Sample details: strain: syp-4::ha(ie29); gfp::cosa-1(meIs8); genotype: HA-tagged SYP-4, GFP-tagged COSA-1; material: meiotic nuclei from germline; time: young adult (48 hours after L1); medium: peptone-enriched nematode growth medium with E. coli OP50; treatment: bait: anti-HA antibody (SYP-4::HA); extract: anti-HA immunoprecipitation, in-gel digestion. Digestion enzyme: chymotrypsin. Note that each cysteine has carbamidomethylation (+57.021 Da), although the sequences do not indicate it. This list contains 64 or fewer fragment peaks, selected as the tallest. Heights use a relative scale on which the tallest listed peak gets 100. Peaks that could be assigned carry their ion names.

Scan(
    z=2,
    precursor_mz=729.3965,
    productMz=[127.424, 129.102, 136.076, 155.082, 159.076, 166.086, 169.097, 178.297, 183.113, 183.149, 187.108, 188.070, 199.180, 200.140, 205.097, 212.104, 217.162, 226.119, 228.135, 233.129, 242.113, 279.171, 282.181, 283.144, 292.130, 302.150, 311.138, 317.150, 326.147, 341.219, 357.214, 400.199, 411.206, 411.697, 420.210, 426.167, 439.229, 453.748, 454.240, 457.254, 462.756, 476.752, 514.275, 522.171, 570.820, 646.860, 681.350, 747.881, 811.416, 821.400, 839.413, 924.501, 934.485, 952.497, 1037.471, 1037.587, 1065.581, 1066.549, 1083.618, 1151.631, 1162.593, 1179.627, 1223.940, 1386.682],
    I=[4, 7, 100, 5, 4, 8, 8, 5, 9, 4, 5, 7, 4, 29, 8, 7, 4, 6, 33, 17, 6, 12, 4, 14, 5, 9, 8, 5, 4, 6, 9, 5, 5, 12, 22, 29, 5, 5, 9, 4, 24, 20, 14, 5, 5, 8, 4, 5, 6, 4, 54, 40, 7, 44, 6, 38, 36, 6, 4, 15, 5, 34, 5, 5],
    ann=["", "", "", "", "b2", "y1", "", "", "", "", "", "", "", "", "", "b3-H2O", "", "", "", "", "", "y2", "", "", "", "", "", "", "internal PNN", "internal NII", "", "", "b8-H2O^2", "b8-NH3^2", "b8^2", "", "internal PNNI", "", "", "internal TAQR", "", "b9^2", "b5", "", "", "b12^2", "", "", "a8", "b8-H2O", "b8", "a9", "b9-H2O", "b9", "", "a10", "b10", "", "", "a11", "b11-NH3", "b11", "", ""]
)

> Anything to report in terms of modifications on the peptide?
No.

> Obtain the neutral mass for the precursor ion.
First m/z − 1.00728, then × 2: 1456.778 Da.

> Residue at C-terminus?
F, phenylalanine.

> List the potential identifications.
GTAQRPNNIINLF - 0.99

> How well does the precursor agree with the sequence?
From the calculated m/z, 729.3966, an error of -0.1 ppm follows.